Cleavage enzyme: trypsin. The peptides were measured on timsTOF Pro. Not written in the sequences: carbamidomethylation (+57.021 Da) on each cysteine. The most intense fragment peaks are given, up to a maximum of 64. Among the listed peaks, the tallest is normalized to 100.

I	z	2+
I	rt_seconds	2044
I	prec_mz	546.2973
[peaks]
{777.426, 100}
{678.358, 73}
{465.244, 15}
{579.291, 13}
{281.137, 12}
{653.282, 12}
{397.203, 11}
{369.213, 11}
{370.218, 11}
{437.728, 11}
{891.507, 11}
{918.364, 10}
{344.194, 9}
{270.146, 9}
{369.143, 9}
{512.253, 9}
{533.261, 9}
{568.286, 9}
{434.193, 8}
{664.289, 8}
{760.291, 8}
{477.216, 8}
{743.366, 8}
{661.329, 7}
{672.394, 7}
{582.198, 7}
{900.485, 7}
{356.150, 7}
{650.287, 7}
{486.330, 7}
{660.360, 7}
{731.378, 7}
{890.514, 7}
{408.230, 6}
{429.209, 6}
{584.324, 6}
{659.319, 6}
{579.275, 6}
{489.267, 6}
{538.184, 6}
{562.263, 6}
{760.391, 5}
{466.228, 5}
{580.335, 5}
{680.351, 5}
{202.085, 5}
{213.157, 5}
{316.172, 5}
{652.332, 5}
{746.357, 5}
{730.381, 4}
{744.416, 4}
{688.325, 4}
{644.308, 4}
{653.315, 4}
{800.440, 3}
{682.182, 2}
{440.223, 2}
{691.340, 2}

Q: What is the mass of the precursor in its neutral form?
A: 1090.580 Da, i.e. (m/z − 1.00728) × 2.

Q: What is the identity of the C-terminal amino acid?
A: It is lysine (K).

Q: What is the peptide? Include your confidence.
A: SNIVVNGNFK (high, 99%)

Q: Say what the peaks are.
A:
y3	408.230
y4	465.244
y5	579.291
y6	678.358
y7	777.426
y8	890.514
b2	202.085
y5-NH3	562.263
y6-NH3	661.329
y7-NH3	760.391
b4-NH3	397.203

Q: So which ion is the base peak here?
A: The annotation at m/z 777.426 is y7, which stands for the last 7 residues (VVNGNFK), charge 1+.

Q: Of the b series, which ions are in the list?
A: b2.

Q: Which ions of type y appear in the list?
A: y3, y4, y5, y6, y7 and y8.